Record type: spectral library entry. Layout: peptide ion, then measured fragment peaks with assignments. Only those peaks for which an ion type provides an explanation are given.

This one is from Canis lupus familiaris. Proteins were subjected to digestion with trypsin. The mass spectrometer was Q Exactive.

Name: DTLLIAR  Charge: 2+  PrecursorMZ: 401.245
158.092=3 (y1-NH3+),175.119=57 (y1+),185.128=4 (internal-IA),187.144=6 (internal-TL-CO),189.087=54 (a2+)
199.071=24 (b2-H2O+),215.140=3 (internal-TL),217.082=28 (b2+),227.175=16 (internal-LL),229.129=19 (y2-NH3+)
246.156=18 (y2+),312.156=21 (b3-H2O+),342.214=5 (y3-NH3+),359.240=74 (y3+),472.324=100 (y4+)
585.409=61 (y5+)
Estimated probability: 99%

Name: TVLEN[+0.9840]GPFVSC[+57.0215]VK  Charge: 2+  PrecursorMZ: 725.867
102.056=3 (immonium E),120.081=1 (immonium F),129.102=5 (y1-H2O+),130.087=3 (y1-NH3+),133.043=3 (immonium C(cam))
147.113=6 (y1+),155.082=2 (internal-GP),173.129=100 (a2+),183.113=1 (b2-H2O+),185.165=4 (internal-VL-CO)
201.123=55 (b2+),213.160=3 (internal-VL),215.139=15 (internal-LE-CO),217.134=3 (internal-PF-CO),243.134=14 (internal-LE)
245.077=1 (internal-EN[+0.9840]),245.129=3 (internal-PF),246.181=5 (y2+),248.069=4 (internal-SC[+57.0215]),270.108=2 (internal-N[+0.9840]GP)
302.149=3 (internal-GPF),314.208=7 (b3+),344.196=2 (internal-PFV),347.139=3 (internal-VSC[+57.0215]),358.162=6 (internal-LEN[+0.9840])
389.184=3 (y3-NH3+),401.218=2 (internal-GPFV),406.212=10 (y3+),417.177=2 (internal-N[+0.9840]GPF),418.721=2 (y7++)
431.229=2 (internal-PFVS),493.244=29 (y4+),592.312=10 (y5+),739.381=2 (y6+),836.434=10 (y7+)
893.454=22 (y8+),991.448=1 (y9-NH3+),1008.482=21 (y9+),1119.519=4 (y10-H2O+),1120.498=2 (y10-NH3+)
1137.526=11 (y10+),1232.592=1 (y11-H2O+),1250.609=11 (y11+)
Estimated probability: 99%